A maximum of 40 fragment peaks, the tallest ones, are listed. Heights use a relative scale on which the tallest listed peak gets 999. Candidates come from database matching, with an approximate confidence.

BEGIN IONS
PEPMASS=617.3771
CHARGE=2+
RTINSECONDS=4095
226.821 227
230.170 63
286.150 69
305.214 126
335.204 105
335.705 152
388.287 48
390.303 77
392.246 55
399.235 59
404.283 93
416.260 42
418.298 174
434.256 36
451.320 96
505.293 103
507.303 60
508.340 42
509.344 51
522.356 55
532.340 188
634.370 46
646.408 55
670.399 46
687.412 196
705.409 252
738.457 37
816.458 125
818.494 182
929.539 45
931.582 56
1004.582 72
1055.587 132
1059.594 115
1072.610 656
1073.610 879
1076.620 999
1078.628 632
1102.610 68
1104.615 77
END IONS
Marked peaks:
y(4): 416.260
y(7): 687.412
y(8): 816.458
b(1): 418.298
b(3): 634.370
b(4): 705.409
b(5): 818.494
b(6): 931.582
y(3)-NH3: 286.150
y(4)-NH3: 399.235
y(7)-H2O^2+: 335.204
a(1): 390.303
intact tag: 305.214
Possible peptides:
#1 [TMTpro]-IESAILGAR - secure, 99%
PTMs: a TMTpro tag on the N-terminus | Formula: C48[13C]7H97N13[15N]2O16 | Calculated monoisotopic mass: 1232.7413 Da | Precursor error: -1.4 ppm | Share of listed intensity explained: 23% | Backbone bonds with an ion: 6 of 8 | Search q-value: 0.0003 | Protein match: Acriflavin resistance protein (acrD, Q6MP63) | Protein's organism: Bdellovibrio bacteriovorus | Neutral mass: 1232.740 Da

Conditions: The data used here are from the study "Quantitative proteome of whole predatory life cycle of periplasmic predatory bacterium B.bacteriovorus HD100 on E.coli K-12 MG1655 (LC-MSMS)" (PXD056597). Organism of origin: Bdellovibrio bacteriovorus HD100. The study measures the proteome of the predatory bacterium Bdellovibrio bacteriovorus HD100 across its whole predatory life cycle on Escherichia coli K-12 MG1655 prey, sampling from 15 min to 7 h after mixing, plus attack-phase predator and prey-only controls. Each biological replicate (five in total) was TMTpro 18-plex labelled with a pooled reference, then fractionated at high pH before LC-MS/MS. The sample: strain: HD100 and K-12 MG1655; material: cell pellet; genotype: wild type; medium: Ca/HEPES buffer. The digesting enzyme was trypsin. The mass spectrometer used for acquisition was Orbitrap Fusion Lumos.